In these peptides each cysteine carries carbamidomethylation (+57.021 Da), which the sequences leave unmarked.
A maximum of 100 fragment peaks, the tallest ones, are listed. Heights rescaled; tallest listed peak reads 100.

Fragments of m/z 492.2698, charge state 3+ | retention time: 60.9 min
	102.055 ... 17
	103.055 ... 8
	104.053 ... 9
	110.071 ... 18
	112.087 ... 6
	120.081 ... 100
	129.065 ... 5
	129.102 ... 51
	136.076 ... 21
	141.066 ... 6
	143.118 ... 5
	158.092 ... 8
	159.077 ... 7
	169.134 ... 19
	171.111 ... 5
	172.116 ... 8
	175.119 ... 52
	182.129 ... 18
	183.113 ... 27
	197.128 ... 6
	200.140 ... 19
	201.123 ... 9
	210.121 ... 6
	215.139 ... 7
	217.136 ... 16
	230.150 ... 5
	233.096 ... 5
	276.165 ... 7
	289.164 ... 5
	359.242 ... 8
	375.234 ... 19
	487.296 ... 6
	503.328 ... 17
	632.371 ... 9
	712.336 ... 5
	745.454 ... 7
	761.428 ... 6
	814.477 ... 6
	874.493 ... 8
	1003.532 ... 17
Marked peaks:
  175.119 y1 +R
  276.165 y2 +T
  375.234 y3 +V
  503.328 y4 +K
  632.371 y5 +E
  745.454 y6 +L
  874.493 y7 +E
  1003.532 y8 +E
  158.092 y1-NH3
  210.121 b2-H2O
  712.336 b6-H2O
  200.140 a2
  102.055 Imm-E
  104.053 Imm-M
  112.087 Imm-R-NH3
Possible identities:
1. QVLMEELEKVTR	secure
Calculated monoisotopic mass: 1473.7861 Da | Explained intensity: 35% | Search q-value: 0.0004 | From protein: Signal recognition particle receptor FtsY (ftsY, A0A1I7NSS8) | Order not shown by the fragments: Q1-M4

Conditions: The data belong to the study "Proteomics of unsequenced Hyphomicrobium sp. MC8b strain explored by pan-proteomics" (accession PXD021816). organism=Hyphomicrobium sp. MC8b. Differential label-free shotgun proteomics of the unsequenced dichloromethane-degrading bacterium Hyphomicrobium sp. MC8b grown with dichloromethane or methanol as sole carbon source (five biological replicates each in the study), searched against a pan-proteome database of 13 Hyphomicrobium genomes. The aim was to identify proteins needed for dichloromethane degradation, notably the DcmA dehalogenase. Sample details: strain: MC8b; material: cells; medium: mineral minimal medium; time: exponential phase; genome: PRJEB40967. Protease: trypsin. The instrument used was Q Exactive HF.